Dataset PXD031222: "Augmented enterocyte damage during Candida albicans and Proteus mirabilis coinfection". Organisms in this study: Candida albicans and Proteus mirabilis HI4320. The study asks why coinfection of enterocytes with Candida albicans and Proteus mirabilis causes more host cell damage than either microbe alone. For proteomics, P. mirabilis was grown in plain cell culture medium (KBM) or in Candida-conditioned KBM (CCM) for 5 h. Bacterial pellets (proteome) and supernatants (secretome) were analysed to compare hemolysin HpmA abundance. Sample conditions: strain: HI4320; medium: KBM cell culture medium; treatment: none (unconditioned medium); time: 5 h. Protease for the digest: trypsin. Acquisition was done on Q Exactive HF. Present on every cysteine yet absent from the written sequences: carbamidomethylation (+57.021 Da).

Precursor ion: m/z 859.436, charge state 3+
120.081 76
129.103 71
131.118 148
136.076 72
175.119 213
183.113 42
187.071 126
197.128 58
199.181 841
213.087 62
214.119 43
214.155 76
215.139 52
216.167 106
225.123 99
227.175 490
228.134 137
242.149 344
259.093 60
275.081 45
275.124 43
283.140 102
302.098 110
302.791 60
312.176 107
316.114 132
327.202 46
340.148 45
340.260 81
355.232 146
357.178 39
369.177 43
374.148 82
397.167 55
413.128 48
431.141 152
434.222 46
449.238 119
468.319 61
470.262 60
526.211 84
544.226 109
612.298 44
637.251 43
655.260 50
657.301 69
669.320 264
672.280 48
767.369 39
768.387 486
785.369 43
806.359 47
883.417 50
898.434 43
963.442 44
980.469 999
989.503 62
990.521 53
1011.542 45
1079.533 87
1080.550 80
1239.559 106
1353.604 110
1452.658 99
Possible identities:
  IILQLDGEEIVNCVPDVGYHHR: confident
Elemental formula: C113H178N32O35S | Calculated monoisotopic mass: 2575.2853 Da | Intensity explained: 78% | Backbone bonds with an ion: 16 of 21 | Protein: NADH-quinone oxidoreductase subunit C/D (nuoC, B4EZC8) | Location: 232-253 | Neutral mass: 2575.286 Da | Residues whose order the peaks leave open: L5-E9
Annotation: y1 at 175.119, y2 at 312.176, y3 at 449.238, y3^2+ at 225.123, y4 at 612.298, y5 at 669.320, y6 at 768.387, y7 at 883.417, y8 at 980.469, y9 at 1079.533, y10 at 1239.559, y11 at 1353.604, y12 at 1452.658, b2 at 227.175, b3 at 340.260, b4 at 468.319, b9 at 1011.542, y8-NH3 at 963.442, a2 at 199.181, int(GE) at 187.071, int(VP) at 197.128, int(PD) at 213.087, int(VN) at 214.119, int(LQ-CO) at 214.155, int(LQ) at 242.149, int(EE) at 259.093, int(NC) at 275.081, int(HH) at 275.124, int(DGE) at 302.098, int(GEE) at 316.114, int(IVN) at 327.202, int(ILQ) at 355.232, int(QLD) at 357.178, int(PDVG) at 369.177, int(VNC) at 374.148, int(DGEE) at 431.141, int(LQLD) at 470.262, imm Y at 136.076